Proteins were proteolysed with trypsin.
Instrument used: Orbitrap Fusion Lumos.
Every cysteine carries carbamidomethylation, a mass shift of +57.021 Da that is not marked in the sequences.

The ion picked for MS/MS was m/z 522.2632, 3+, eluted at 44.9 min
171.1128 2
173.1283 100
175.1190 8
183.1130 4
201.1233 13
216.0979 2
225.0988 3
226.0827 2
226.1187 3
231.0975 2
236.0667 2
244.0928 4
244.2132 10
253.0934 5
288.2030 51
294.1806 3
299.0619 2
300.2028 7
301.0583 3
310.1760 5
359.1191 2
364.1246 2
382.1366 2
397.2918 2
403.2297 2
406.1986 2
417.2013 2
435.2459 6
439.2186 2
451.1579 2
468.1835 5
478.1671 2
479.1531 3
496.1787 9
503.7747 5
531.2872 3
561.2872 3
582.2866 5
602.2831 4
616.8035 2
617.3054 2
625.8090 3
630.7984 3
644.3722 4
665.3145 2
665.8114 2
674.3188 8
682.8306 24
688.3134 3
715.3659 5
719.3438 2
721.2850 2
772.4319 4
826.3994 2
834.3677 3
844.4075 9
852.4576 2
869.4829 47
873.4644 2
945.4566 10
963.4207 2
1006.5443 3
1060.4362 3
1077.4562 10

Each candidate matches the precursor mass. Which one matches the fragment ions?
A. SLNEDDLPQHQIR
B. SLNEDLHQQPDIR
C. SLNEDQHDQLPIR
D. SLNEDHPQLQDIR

D, namely SLNEDHPQLQDIR. Matched ions (b and y): 8 for A, 9 for B, 8 for C and 14 for D.

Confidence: almost certain
Peak annotations: {"y1": 175.1190, "y2": 288.2030, "y3": 403.2297, "y4": 531.2872, "y5": 644.3722, "y6": 772.4319, "y7": 869.4829, "y7++": 435.2459, "y8": 1006.5443, "y8++": 503.7747, "y9++": 561.2872, "y10++": 625.8090, "y11++": 682.8306, "b2": 201.1233, "y7-NH3": 852.4576, "y10-H2O++": 616.8035, "y11-NH3++": 674.3188, "b2-H2O": 183.1130, "a2": 173.1283, "int. NE-CO": 216.0979, "int. DH-CO": 225.0988, "int. NE-H2O": 226.0827, "int. PQ": 226.1187, "int. NE": 244.0928, "int. DH": 253.0934, "int. NED": 359.1191, "int. EDH-H2O": 364.1246, "int. EDH": 382.1366, "int. NEDH": 496.1787, "int. PQLQD": 582.2866, "y10-H2O++ isotope": 617.3054}
Probably co-isolated: VTELYEYK (2+), giving y2 310.1760, y3 439.2186, y4 602.2831, y5 715.3659, y6 844.4075, y7 945.4566